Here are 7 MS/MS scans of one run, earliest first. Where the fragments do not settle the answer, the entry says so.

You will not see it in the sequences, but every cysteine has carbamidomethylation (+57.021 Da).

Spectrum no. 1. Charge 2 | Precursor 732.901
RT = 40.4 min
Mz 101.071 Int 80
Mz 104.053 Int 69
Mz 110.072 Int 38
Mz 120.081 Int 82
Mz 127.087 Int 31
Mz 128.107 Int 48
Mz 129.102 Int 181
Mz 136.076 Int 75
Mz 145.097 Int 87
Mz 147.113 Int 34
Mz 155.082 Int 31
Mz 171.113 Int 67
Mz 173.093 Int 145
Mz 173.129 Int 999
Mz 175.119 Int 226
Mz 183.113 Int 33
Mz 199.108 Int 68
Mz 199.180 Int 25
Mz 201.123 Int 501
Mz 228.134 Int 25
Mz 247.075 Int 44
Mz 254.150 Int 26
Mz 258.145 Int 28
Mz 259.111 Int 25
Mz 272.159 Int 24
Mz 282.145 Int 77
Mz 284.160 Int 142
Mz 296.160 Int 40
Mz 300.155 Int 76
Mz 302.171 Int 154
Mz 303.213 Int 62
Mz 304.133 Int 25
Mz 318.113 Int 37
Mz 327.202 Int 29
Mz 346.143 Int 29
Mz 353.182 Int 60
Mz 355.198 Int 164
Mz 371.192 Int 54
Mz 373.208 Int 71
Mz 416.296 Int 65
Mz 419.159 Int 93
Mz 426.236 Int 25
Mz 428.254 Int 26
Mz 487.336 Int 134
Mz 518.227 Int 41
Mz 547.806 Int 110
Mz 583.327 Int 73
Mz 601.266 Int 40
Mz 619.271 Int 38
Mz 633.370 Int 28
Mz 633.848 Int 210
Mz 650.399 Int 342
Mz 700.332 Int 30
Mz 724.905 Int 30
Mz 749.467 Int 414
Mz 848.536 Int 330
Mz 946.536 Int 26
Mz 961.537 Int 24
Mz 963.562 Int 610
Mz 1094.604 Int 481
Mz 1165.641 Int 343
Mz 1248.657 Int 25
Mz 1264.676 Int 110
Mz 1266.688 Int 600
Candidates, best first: {"TVTAM[+15.9949]D[-18.0106]VVYALKR": "35%", "TVT[-18.0106]AM[+15.9949]DVVYALKR": "25%"}
Observed mass: 1463.787 Da
Explained peaks under the best match:
Mz 101.071 Int 80 <?>
Mz 104.053 Int 69 <M immonium>
Mz 110.072 Int 38 <?>
Mz 120.081 Int 82 <?>
Mz 127.087 Int 31 <?>
Mz 128.107 Int 48 <?>
Mz 129.102 Int 181 <?>
Mz 136.076 Int 75 <Y immonium>
Mz 145.097 Int 87 <int. TA-CO>
Mz 147.113 Int 34 <?>
Mz 155.082 Int 31 <int. TA-H2O>
Mz 171.113 Int 67 <?>
Mz 173.093 Int 145 <int. TA>
Mz 173.129 Int 999 <a2+>
Mz 175.119 Int 226 <y1+>
Mz 183.113 Int 33 <b2-H2O+>
Mz 199.108 Int 68 <?>
Mz 199.180 Int 25 <?>
Mz 201.123 Int 501 <b2+>
Mz 228.134 Int 25 <?>
Mz 247.075 Int 44 <?>
Mz 254.150 Int 26 <int. VTA-H2O>
Mz 258.145 Int 28 <?>
Mz 259.111 Int 25 <?>
Mz 272.159 Int 24 <int. VTA>
Mz 282.145 Int 77 <?>
Mz 284.160 Int 142 <b3-H2O+>
Mz 296.160 Int 40 <int. D[-18.0106]VV>
Mz 300.155 Int 76 <?>
Mz 302.171 Int 154 <b3+>
Mz 303.213 Int 62 <y2+>
Mz 304.133 Int 25 <?>
Mz 318.113 Int 37 <?>
Mz 327.202 Int 29 <?>
Mz 346.143 Int 29 <?>
Mz 353.182 Int 60 <?>
Mz 355.198 Int 164 <b4-H2O+>
Mz 371.192 Int 54 <?>
Mz 373.208 Int 71 <b4+>
Mz 416.296 Int 65 <y3+>
Mz 419.159 Int 93 <?>
Mz 426.236 Int 25 <?>
Mz 428.254 Int 26 <?>
Mz 487.336 Int 134 <y4+>
Mz 518.227 Int 41 <?>
Mz 547.806 Int 110 <?>
Mz 583.327 Int 73 <?>
Mz 601.266 Int 40 <?>
Mz 619.271 Int 38 <?>
Mz 633.370 Int 28 <y5-NH3+>
Mz 633.848 Int 210 <?>
Mz 650.399 Int 342 <y5+>
Mz 700.332 Int 30 <?>
Mz 724.905 Int 30 <?>
Mz 749.467 Int 414 <y6+>
Mz 848.536 Int 330 <y7+>
Mz 946.536 Int 26 <?>
Mz 961.537 Int 24 <?>
Mz 963.562 Int 610 <?>
Mz 1094.604 Int 481 <?>
Mz 1165.641 Int 343 <?>
Mz 1248.657 Int 25 <?>
Mz 1264.676 Int 110 <y11+>
Mz 1266.688 Int 600 <?>

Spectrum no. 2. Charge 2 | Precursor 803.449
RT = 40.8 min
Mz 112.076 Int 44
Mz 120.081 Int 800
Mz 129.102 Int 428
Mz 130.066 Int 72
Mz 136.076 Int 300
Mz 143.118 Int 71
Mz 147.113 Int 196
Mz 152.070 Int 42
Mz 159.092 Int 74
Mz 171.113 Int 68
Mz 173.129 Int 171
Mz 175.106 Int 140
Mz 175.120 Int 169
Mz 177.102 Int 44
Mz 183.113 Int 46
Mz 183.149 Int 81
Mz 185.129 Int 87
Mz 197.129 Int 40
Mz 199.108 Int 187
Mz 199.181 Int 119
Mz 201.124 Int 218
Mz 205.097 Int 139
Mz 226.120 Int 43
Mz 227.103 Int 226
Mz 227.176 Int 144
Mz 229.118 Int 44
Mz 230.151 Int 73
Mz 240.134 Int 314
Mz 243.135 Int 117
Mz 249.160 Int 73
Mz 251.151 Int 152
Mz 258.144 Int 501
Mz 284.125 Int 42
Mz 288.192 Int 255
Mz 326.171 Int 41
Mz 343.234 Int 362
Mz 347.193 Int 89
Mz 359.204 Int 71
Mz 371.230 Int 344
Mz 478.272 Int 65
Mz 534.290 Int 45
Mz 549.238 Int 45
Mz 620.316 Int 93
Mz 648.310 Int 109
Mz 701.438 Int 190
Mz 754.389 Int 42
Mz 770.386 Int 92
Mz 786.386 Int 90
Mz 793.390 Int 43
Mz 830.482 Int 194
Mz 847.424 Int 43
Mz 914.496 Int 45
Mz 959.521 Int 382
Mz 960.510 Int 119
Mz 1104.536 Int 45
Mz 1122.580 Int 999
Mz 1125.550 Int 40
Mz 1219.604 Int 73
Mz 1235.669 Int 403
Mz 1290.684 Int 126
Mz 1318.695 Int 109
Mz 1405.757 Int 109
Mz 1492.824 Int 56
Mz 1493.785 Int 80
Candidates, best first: not identified
Observed mass: 1604.883 Da

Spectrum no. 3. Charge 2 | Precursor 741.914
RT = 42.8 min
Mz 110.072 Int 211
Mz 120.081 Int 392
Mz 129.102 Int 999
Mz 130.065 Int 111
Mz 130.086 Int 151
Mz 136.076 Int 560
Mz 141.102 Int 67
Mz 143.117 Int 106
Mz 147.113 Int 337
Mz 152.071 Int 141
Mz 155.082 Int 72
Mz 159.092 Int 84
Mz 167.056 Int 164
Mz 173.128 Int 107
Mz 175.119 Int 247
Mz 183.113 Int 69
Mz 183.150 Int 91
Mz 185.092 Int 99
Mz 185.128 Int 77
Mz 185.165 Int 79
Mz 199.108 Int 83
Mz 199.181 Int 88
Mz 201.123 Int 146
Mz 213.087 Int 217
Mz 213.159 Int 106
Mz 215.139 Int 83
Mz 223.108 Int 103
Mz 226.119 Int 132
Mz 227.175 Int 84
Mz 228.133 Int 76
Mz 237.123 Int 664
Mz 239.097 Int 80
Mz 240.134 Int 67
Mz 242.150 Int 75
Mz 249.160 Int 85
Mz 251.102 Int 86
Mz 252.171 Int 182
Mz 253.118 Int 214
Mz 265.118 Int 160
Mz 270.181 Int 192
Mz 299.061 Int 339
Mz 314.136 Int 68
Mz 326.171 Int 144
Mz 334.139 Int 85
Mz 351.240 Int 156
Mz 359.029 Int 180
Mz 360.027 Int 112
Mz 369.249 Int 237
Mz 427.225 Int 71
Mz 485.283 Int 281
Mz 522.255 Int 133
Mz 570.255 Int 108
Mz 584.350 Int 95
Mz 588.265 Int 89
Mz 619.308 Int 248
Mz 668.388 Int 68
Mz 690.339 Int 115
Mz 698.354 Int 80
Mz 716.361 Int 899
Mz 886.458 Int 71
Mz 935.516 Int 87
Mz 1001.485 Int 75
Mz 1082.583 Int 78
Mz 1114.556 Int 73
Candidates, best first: {"[+27.9949]-LKVLDGIPPPYDK": "75%", "LK[+27.9949]VLDGIPPPYDK": "10%"}
Observed mass: 1481.813 Da
Explained peaks under the best match:
Mz 110.072 Int 211 <?>
Mz 120.081 Int 392 <?>
Mz 129.102 Int 999 <y1-H2O+>
Mz 130.065 Int 111 <?>
Mz 130.086 Int 151 <y1-NH3+>
Mz 136.076 Int 560 <Y immonium>
Mz 141.102 Int 67 <?>
Mz 143.117 Int 106 <?>
Mz 147.113 Int 337 <y1+>
Mz 152.071 Int 141 <?>
Mz 155.082 Int 72 <?>
Mz 159.092 Int 84 <?>
Mz 167.056 Int 164 <?>
Mz 173.128 Int 107 <?>
Mz 175.119 Int 247 <?>
Mz 183.113 Int 69 <?>
Mz 183.150 Int 91 <?>
Mz 185.092 Int 99 <?>
Mz 185.128 Int 77 <?>
Mz 185.165 Int 79 <?>
Mz 199.108 Int 83 <?>
Mz 199.181 Int 88 <?>
Mz 201.123 Int 146 <?>
Mz 213.087 Int 217 <?>
Mz 213.159 Int 106 <?>
Mz 215.139 Int 83 <?>
Mz 223.108 Int 103 <?>
Mz 226.119 Int 132 <?>
Mz 227.175 Int 84 <?>
Mz 228.133 Int 76 <?>
Mz 237.123 Int 664 <?>
Mz 239.097 Int 80 <?>
Mz 240.134 Int 67 <?>
Mz 242.150 Int 75 <?>
Mz 249.160 Int 85 <?>
Mz 251.102 Int 86 <?>
Mz 252.171 Int 182 <b2-H2O+>
Mz 253.118 Int 214 <?>
Mz 265.118 Int 160 <?>
Mz 270.181 Int 192 <b2+>
Mz 299.061 Int 339 <?>
Mz 314.136 Int 68 <?>
Mz 326.171 Int 144 <?>
Mz 334.139 Int 85 <?>
Mz 351.240 Int 156 <b3-H2O+>
Mz 359.029 Int 180 <?>
Mz 360.027 Int 112 <?>
Mz 369.249 Int 237 <b3+>
Mz 427.225 Int 71 <?>
Mz 485.283 Int 281 <?>
Mz 522.255 Int 133 <y4+>
Mz 570.255 Int 108 <int. PPPYD>
Mz 584.350 Int 95 <?>
Mz 588.265 Int 89 <?>
Mz 619.308 Int 248 <y5+>
Mz 668.388 Int 68 <?>
Mz 690.339 Int 115 <?>
Mz 698.354 Int 80 <y6-H2O+>
Mz 716.361 Int 899 <y6+>
Mz 886.458 Int 71 <y8+>
Mz 935.516 Int 87 <?>
Mz 1001.485 Int 75 <y9+>
Mz 1082.583 Int 78 <?>
Mz 1114.556 Int 73 <?>

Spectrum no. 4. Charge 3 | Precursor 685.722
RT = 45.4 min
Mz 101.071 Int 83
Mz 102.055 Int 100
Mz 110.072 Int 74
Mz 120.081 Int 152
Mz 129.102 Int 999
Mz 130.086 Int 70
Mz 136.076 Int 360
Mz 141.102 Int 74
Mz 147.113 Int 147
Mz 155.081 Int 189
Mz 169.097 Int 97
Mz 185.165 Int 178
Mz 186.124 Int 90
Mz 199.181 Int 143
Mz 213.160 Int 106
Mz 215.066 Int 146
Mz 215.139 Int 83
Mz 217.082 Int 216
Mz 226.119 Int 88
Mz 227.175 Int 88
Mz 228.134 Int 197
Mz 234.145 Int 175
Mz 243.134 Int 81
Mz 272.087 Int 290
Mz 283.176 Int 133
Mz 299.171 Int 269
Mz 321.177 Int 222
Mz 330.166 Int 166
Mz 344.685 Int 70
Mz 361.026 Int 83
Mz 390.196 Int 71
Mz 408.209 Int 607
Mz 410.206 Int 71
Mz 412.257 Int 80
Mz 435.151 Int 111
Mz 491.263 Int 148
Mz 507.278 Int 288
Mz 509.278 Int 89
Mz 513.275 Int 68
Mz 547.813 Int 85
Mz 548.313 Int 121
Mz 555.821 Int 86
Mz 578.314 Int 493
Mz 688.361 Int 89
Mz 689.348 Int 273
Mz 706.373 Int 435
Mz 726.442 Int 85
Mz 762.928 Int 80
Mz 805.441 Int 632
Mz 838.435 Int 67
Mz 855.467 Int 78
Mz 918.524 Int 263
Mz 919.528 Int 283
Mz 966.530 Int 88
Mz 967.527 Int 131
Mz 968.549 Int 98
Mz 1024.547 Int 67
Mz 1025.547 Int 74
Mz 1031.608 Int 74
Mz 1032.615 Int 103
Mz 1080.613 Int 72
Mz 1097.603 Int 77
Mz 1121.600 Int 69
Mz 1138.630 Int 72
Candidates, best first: {"[+43.0058]-KKPAGPSVSELIVQAVSSSK": "50%", "K[+43.0058]KPAGPSVSELIVQAVSSSK": "25%", "KK[+43.0058]PAGPSVSELIVQAVSSSK": "10%"}
Protein's organism: Mus musculus
Observed mass: 2054.144 Da
Explained peaks under the best match:
Mz 101.071 Int 83 <Q immonium>
Mz 102.055 Int 100 <E immonium>
Mz 110.072 Int 74 <?>
Mz 120.081 Int 152 <?>
Mz 129.102 Int 999 <y1-H2O+>
Mz 130.086 Int 70 <y1-NH3+>
Mz 136.076 Int 360 <?>
Mz 141.102 Int 74 <?>
Mz 147.113 Int 147 <y1+>
Mz 155.081 Int 189 <?>
Mz 169.097 Int 97 <?>
Mz 185.165 Int 178 <?>
Mz 186.124 Int 90 <?>
Mz 199.181 Int 143 <?>
Mz 213.160 Int 106 <?>
Mz 215.066 Int 146 <?>
Mz 215.139 Int 83 <?>
Mz 217.082 Int 216 <?>
Mz 226.119 Int 88 <int. PAG>
Mz 227.175 Int 88 <?>
Mz 228.134 Int 197 <?>
Mz 234.145 Int 175 <y2+>
Mz 243.134 Int 81 <?>
Mz 272.087 Int 290 <?>
Mz 283.176 Int 133 <b2-NH3+>
Mz 299.171 Int 269 <int. VQA>
Mz 321.177 Int 222 <y3+>
Mz 330.166 Int 166 <int. SEL>
Mz 344.685 Int 70 <y7-H2O++>
Mz 361.026 Int 83 <?>
Mz 390.196 Int 71 <y4-H2O+>
Mz 408.209 Int 607 <y4+>
Mz 410.206 Int 71 <int. PAGPS>
Mz 412.257 Int 80 <int. IVQA>
Mz 435.151 Int 111 <?>
Mz 491.263 Int 148 <?>
Mz 507.278 Int 288 <y5+>
Mz 509.278 Int 89 <?>
Mz 513.275 Int 68 <?>
Mz 547.813 Int 85 <?>
Mz 548.313 Int 121 <?>
Mz 555.821 Int 86 <?>
Mz 578.314 Int 493 <y6+>
Mz 688.361 Int 89 <y7-H2O+>
Mz 689.348 Int 273 <y7-NH3+>
Mz 706.373 Int 435 <y7+>
Mz 726.442 Int 85 <?>
Mz 762.928 Int 80 <?>
Mz 805.441 Int 632 <y8+>
Mz 838.435 Int 67 <?>
Mz 855.467 Int 78 <?>
Mz 918.524 Int 263 <y9+>
Mz 919.528 Int 283 <y9+ iso1>
Mz 966.530 Int 88 <?>
Mz 967.527 Int 131 <?>
Mz 968.549 Int 98 <?>
Mz 1024.547 Int 67 <b10+>
Mz 1025.547 Int 74 <b10+ iso1>
Mz 1031.608 Int 74 <y10+>
Mz 1032.615 Int 103 <?>
Mz 1080.613 Int 72 <?>
Mz 1097.603 Int 77 <?>
Mz 1121.600 Int 69 <?>
Mz 1138.630 Int 72 <?>

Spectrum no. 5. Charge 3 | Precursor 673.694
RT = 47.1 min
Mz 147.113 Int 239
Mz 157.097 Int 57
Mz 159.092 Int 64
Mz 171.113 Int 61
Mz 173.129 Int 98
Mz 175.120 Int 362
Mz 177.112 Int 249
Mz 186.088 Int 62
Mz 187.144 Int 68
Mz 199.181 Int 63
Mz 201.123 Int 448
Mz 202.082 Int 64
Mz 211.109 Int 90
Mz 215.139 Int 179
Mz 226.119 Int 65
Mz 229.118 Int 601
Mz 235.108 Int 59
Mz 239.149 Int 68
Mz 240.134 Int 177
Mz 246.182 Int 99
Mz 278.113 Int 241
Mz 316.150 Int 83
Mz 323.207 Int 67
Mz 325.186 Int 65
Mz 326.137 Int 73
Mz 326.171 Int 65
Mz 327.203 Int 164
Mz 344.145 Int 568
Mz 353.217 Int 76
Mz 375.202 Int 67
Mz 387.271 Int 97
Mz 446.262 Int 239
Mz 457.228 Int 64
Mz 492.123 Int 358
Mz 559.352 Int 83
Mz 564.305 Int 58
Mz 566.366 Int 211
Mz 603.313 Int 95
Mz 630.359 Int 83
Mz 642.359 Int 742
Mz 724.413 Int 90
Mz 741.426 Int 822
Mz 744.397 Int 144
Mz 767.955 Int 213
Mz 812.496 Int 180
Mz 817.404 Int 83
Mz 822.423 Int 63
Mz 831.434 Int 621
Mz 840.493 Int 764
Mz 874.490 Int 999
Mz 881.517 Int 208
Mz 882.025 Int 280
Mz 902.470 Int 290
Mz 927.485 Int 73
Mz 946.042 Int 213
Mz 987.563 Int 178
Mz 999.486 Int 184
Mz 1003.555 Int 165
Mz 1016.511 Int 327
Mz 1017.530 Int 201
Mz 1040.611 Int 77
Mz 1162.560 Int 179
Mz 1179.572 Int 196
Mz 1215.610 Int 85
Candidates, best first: {"[+43.0058]-TRIIDVVYNASNNELVR": "65%"}
Observed mass: 2018.060 Da
Explained peaks:
Mz 147.113 Int 239 <?>
Mz 157.097 Int 57 <?>
Mz 159.092 Int 64 <?>
Mz 171.113 Int 61 <?>
Mz 173.129 Int 98 <?>
Mz 175.120 Int 362 <y1+>
Mz 177.112 Int 249 <?>
Mz 186.088 Int 62 <?>
Mz 187.144 Int 68 <?>
Mz 199.181 Int 63 <?>
Mz 201.123 Int 448 <?>
Mz 202.082 Int 64 <?>
Mz 211.109 Int 90 <?>
Mz 215.139 Int 179 <?>
Mz 226.119 Int 65 <?>
Mz 229.118 Int 601 <?>
Mz 235.108 Int 59 <?>
Mz 239.149 Int 68 <?>
Mz 240.134 Int 177 <?>
Mz 246.182 Int 99 <?>
Mz 278.113 Int 241 <?>
Mz 316.150 Int 83 <?>
Mz 323.207 Int 67 <?>
Mz 325.186 Int 65 <?>
Mz 326.137 Int 73 <?>
Mz 326.171 Int 65 <?>
Mz 327.203 Int 164 <?>
Mz 344.145 Int 568 <?>
Mz 353.217 Int 76 <?>
Mz 375.202 Int 67 <?>
Mz 387.271 Int 97 <y3+>
Mz 446.262 Int 239 <?>
Mz 457.228 Int 64 <?>
Mz 492.123 Int 358 <?>
Mz 559.352 Int 83 <?>
Mz 564.305 Int 58 <?>
Mz 566.366 Int 211 <?>
Mz 603.313 Int 95 <?>
Mz 630.359 Int 83 <y5+>
Mz 642.359 Int 742 <b5+>
Mz 724.413 Int 90 <?>
Mz 741.426 Int 822 <b6+>
Mz 744.397 Int 144 <y6+>
Mz 767.955 Int 213 <?>
Mz 812.496 Int 180 <a7+>
Mz 817.404 Int 83 <?>
Mz 822.423 Int 63 <?>
Mz 831.434 Int 621 <y7+>
Mz 840.493 Int 764 <b7+>
Mz 874.490 Int 999 <?>
Mz 881.517 Int 208 <?>
Mz 882.025 Int 280 <?>
Mz 902.470 Int 290 <y8+>
Mz 927.485 Int 73 <?>
Mz 946.042 Int 213 <?>
Mz 987.563 Int 178 <?>
Mz 999.486 Int 184 <y9-NH3+>
Mz 1003.555 Int 165 <b8+>
Mz 1016.511 Int 327 <y9+>
Mz 1017.530 Int 201 <?>
Mz 1040.611 Int 77 <?>
Mz 1162.560 Int 179 <y10-NH3+>
Mz 1179.572 Int 196 <y10+>
Mz 1215.610 Int 85 <?>

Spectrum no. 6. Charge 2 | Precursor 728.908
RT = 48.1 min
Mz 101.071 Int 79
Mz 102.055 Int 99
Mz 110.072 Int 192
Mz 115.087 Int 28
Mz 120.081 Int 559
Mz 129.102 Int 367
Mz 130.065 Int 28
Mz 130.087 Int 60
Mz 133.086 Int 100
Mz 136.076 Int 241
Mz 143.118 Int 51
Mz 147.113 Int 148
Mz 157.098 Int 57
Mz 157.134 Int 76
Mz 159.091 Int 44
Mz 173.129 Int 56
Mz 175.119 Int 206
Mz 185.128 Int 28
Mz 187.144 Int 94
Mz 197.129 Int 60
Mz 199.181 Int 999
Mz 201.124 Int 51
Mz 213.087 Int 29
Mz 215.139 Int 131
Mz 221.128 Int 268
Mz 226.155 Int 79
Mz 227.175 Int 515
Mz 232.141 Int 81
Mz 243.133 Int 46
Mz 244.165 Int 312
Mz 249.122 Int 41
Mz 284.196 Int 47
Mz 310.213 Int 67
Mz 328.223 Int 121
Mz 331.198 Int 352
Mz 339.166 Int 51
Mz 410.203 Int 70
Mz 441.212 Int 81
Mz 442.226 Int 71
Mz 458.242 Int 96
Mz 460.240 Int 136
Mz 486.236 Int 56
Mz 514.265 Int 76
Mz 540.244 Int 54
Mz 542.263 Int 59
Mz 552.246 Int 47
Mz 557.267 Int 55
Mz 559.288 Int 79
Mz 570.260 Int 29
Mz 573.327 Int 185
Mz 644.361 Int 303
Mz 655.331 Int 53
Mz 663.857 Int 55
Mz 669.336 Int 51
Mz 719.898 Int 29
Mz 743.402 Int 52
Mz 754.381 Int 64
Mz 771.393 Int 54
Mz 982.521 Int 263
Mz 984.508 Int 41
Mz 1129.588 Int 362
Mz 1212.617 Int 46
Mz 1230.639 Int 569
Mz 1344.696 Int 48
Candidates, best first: {"ILTFD[-18.0106]QLALESPK": "85%"}
Chemical formula: C68H109N15O20
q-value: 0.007
Protein's organism: Mus musculus
Observed mass: 1455.801 Da
Residues whose order the peaks leave open: D5-L7
Explained peaks:
Mz 101.071 Int 79 <Q immonium>
Mz 102.055 Int 99 <E immonium>
Mz 110.072 Int 192 <?>
Mz 115.087 Int 28 <?>
Mz 120.081 Int 559 <F immonium>
Mz 129.102 Int 367 <y1-H2O+>
Mz 130.065 Int 28 <?>
Mz 130.087 Int 60 <y1-NH3+>
Mz 133.086 Int 100 <?>
Mz 136.076 Int 241 <?>
Mz 143.118 Int 51 <?>
Mz 147.113 Int 148 <y1+>
Mz 157.098 Int 57 <?>
Mz 157.134 Int 76 <int. LA-CO>
Mz 159.091 Int 44 <?>
Mz 173.129 Int 56 <?>
Mz 175.119 Int 206 <?>
Mz 185.128 Int 28 <int. LA>
Mz 187.144 Int 94 <int. LT-CO>
Mz 197.129 Int 60 <int. LT-H2O>
Mz 199.181 Int 999 <a2+>
Mz 201.124 Int 51 <?>
Mz 213.087 Int 29 <?>
Mz 215.139 Int 131 <int. LT>
Mz 221.128 Int 268 <int. TF-CO>
Mz 226.155 Int 79 <y2-H2O+>
Mz 227.175 Int 515 <b2+>
Mz 232.141 Int 81 <?>
Mz 243.133 Int 46 <int. LE>
Mz 244.165 Int 312 <y2+>
Mz 249.122 Int 41 <int. TF>
Mz 284.196 Int 47 <?>
Mz 310.213 Int 67 <b3-H2O+>
Mz 328.223 Int 121 <b3+>
Mz 331.198 Int 352 <y3+>
Mz 339.166 Int 51 <int. D[-18.0106]QL>
Mz 410.203 Int 70 <int. D[-18.0106]QLA>
Mz 441.212 Int 81 <?>
Mz 442.226 Int 71 <y4-H2O+>
Mz 458.242 Int 96 <?>
Mz 460.240 Int 136 <y4+>
Mz 486.236 Int 56 <int. FD[-18.0106]QL>
Mz 514.265 Int 76 <?>
Mz 540.244 Int 54 <?>
Mz 542.263 Int 59 <?>
Mz 552.246 Int 47 <?>
Mz 557.267 Int 55 <?>
Mz 559.288 Int 79 <?>
Mz 570.260 Int 29 <?>
Mz 573.327 Int 185 <y5+>
Mz 644.361 Int 303 <y6+>
Mz 655.331 Int 53 <?>
Mz 663.857 Int 55 <y12-NH3++>
Mz 669.336 Int 51 <?>
Mz 719.898 Int 29 <precursor-H2O++>
Mz 743.402 Int 52 <?>
Mz 754.381 Int 64 <?>
Mz 771.393 Int 54 <?>
Mz 982.521 Int 263 <y9+>
Mz 984.508 Int 41 <?>
Mz 1129.588 Int 362 <y10+>
Mz 1212.617 Int 46 <y11-H2O+>
Mz 1230.639 Int 569 <y11+>
Mz 1344.696 Int 48 <?>

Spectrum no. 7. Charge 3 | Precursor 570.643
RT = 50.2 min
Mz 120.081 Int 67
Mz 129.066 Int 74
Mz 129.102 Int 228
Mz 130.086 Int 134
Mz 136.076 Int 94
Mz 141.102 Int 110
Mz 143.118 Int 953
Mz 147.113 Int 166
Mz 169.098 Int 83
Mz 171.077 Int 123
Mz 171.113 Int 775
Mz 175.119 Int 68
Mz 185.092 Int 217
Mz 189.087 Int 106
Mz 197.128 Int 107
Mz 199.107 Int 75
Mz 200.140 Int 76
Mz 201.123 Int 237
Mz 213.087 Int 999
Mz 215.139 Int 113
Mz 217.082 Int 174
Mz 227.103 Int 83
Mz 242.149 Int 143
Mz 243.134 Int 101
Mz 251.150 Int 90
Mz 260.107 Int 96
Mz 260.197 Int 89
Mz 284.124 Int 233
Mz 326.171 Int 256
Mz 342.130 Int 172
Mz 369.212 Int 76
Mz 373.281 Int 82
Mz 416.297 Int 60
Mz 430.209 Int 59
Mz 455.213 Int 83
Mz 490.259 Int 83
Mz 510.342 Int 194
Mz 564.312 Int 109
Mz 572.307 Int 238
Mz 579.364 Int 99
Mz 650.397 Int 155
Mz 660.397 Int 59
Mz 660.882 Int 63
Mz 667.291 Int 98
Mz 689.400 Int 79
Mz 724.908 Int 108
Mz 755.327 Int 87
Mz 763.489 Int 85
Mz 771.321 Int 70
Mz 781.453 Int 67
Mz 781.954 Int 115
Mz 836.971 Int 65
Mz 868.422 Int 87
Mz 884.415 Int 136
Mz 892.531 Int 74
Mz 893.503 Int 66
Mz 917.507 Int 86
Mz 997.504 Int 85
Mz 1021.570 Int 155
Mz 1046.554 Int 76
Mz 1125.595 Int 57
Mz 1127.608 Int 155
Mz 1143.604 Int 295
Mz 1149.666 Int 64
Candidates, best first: not identified
Observed mass: 1708.907 Da

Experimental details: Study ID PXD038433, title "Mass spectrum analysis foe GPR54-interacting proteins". Sample species: Mus musculus. Sample details: strain: RAW264.7; material: macrophage cell line whole-cell lysate; time: 20 minutes; extract: anti-Gpr54 immunoprecipitation, on-bead tryptic digest. Enzyme: trypsin. Acquired on Q Exactive with HCD.